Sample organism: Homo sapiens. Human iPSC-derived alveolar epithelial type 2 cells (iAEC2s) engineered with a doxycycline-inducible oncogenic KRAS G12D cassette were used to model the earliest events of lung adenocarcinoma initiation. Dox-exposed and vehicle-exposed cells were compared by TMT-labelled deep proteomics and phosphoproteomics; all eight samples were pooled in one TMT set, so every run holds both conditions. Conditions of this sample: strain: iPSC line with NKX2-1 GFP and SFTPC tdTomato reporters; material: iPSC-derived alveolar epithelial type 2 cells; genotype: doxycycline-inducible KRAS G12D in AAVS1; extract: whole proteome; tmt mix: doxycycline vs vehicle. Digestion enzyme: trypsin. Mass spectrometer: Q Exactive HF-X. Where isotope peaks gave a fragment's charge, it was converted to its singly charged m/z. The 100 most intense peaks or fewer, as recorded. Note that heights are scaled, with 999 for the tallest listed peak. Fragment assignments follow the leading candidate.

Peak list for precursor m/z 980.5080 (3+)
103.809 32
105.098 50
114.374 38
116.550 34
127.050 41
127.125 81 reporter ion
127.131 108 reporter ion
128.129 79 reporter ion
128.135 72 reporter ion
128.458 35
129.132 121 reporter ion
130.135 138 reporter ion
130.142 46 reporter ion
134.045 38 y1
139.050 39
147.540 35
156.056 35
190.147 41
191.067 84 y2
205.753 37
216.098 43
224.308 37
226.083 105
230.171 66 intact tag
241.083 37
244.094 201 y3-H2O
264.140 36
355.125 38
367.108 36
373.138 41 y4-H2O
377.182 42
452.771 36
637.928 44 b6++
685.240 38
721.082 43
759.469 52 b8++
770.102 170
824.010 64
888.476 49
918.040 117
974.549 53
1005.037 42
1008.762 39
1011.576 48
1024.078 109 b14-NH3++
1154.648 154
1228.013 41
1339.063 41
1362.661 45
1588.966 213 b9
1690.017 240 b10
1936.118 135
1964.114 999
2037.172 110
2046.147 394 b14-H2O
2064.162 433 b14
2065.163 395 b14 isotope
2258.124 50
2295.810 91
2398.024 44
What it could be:
  (+229.16)-K(+229.16)ASK(+229.16)TAENATSGETLEENEAGD (probable)
Modified residues: a TMT 6/10/11-plex tag on the N-terminus, a TMT 6/10/11-plex tag on K1 and a TMT 6/10/11-plex tag on K4; Formula: C113[13C]12H206N29[15N]3O48; Calculated mass: 2938.4976 Da; Bond coverage: 7 of 21; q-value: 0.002; Source protein: Proliferation-associated protein 2G4 (PA2G4, Q9UQ80); Taxon: Homo sapiens; Order taken from the database: K1-A6, E7-N8, S11-T14, L15-A20